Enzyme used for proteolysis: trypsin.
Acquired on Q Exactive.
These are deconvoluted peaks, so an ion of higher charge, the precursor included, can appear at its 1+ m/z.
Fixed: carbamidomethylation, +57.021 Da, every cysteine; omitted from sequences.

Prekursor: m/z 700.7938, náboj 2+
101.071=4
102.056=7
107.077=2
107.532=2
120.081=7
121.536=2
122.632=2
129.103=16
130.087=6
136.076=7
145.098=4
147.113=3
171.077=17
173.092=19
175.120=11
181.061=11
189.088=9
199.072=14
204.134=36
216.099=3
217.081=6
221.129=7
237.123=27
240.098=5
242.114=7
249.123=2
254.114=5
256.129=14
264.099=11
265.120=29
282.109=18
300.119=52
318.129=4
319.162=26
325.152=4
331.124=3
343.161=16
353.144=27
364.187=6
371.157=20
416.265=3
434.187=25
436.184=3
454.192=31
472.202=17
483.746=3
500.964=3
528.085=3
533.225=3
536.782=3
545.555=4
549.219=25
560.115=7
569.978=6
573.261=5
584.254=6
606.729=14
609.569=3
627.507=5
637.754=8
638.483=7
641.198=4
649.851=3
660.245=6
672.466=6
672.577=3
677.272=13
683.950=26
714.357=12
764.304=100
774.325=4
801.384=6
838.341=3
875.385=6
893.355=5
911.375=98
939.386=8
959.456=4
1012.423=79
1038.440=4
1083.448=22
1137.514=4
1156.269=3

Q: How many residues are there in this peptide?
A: A total of 13 residues.

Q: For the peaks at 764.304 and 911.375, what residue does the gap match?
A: For a gap of 147.071, the match is phenylalanine (F), with residue mass 147.068.

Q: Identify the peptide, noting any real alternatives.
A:
- ESTATFSQDDDGK (near certain)

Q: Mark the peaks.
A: 101.07 is immonium Q, 102.06 is a1, 120.08 is immonium F, 129.10 is y1-H2O, 130.09 is y1-NH3, 145.10 is TA-CO internal, 147.11 is y1, 173.09 is TA internal, 189.09 is a2, 199.07 is b2-H2O, 204.13 is y2, 216.10 is SQ internal, 217.08 is b2, 221.13 is TF-CO internal, 249.12 is TF internal, 300.12 is b3-H2O, 318.13 is b3, 319.16 is y3, 331.12 is SQD internal, 371.16 is b4-H2O, 434.19 is y4, 472.20 is b5-H2O, 533.23 is y10-H2O++, 549.22 is y5, 660.25 is y6-NH3, 677.27 is y6, 764.30 is y7, 893.36 is y8-H2O, 911.38 is y8, 1012.42 is y9, 1083.45 is y10